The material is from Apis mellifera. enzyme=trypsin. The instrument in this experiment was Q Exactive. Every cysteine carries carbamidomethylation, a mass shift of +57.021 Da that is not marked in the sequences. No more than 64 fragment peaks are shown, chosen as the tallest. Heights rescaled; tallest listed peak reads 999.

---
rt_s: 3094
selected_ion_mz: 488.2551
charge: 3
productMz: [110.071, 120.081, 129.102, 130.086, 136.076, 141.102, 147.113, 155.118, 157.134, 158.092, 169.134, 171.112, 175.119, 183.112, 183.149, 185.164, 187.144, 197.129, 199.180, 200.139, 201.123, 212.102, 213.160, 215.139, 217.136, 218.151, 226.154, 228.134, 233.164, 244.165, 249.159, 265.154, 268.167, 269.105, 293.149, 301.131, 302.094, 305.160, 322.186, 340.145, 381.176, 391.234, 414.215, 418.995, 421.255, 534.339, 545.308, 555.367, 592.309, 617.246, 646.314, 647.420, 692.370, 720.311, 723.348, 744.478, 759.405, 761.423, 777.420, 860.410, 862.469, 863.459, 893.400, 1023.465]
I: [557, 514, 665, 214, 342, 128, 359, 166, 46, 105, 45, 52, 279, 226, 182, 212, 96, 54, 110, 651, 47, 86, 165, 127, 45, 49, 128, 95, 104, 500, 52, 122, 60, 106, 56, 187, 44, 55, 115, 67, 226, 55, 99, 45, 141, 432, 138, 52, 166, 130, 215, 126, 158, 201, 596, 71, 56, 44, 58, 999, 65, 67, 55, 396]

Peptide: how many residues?
Its length is 12 residues.

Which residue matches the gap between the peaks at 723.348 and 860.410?
The gap equals 137.062 and corresponds to histidine (H), which has a residue mass of 137.059.

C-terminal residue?
Lysine (K)

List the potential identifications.
NLVLYHMSNFPK, 0.99

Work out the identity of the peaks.
immonium H (110.07) | immonium F (120.08) | y1-H2O+ (129.10) | y1-NH3+ (130.09) | immonium Y (136.08) | y1+ (147.11) | int LV-CO (185.16) | a2+ (200.14) | int LV (213.16) | y2-H2O+ (226.15) | b2+ (228.13) | y2+ (244.17) | int HM (269.11) | int YH (301.13) | y3+ (391.23) | int LYH (414.22) | y5+ (592.31) | y6+ (723.35) | y7+ (860.41) | y8+ (1023.47)

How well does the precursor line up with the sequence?
The error is -0.3 ppm, given a calculated m/z of 488.2552.

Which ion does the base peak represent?
Assignment for m/z 860.410: y7+, i.e. the last 7 residues (HMSNFPK), charge 1+.

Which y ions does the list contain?
y1, y2, y3, y5, y6, y7 and y8.